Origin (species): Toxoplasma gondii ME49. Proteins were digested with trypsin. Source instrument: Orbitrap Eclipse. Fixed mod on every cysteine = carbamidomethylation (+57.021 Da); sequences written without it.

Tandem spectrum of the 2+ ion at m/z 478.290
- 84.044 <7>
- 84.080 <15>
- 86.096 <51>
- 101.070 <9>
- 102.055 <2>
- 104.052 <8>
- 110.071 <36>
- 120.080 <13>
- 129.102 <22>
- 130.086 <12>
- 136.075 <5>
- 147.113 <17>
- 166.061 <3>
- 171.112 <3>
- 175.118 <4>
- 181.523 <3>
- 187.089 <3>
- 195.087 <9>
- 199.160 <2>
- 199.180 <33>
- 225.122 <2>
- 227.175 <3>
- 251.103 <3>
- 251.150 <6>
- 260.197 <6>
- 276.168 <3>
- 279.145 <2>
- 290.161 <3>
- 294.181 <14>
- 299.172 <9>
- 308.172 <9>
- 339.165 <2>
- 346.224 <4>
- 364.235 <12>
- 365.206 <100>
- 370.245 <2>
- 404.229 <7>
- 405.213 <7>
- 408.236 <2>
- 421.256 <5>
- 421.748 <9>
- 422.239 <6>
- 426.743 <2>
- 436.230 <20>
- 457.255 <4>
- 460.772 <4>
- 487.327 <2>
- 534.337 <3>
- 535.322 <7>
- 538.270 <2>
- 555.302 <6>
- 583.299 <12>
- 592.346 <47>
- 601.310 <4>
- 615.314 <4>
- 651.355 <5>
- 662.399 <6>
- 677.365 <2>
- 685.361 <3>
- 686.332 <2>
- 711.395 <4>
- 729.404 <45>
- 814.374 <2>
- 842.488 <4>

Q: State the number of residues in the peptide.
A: 8 amino acid residues.

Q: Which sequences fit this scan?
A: LIHGIQFK
Match confidence: high, 99%

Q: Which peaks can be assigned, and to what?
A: 147.11 [y1], 294.18 [y2], 422.24 [y3], 535.32 [y4], 592.35 [y5], 729.40 [y6], 365.21 [y6^2], 842.49 [y7], 421.75 [y7^2], 227.18 [b2], 364.24 [b3], 421.26 [b4], 534.34 [b5], 662.40 [b6], 129.10 [y1-18], 130.09 [y1-17], 276.17 [y2-18], 404.23 [y3-18], 405.21 [y3-17], 346.22 [b3-18], 199.18 [a2], 171.11 [internal GI], 195.09 [internal HG], 251.15 [internal IH], 299.17 [internal GIQ], 308.17 [internal IHG], 436.23 [internal HGIQ], 84.04 [Imm-Q-17], 84.08 [Imm-K-17], 86.10 [Imm-L/I], 101.07 [Imm-Q], 110.07 [Imm-H], 120.08 [Imm-F]

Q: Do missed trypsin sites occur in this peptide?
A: None present.

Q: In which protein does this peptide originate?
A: Ribosomal protein RPL31 (RPL31, A0A125YYY3), residues 27 to 34.

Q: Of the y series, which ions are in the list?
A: y1, y2, y3, y4, y5, y6 and y7.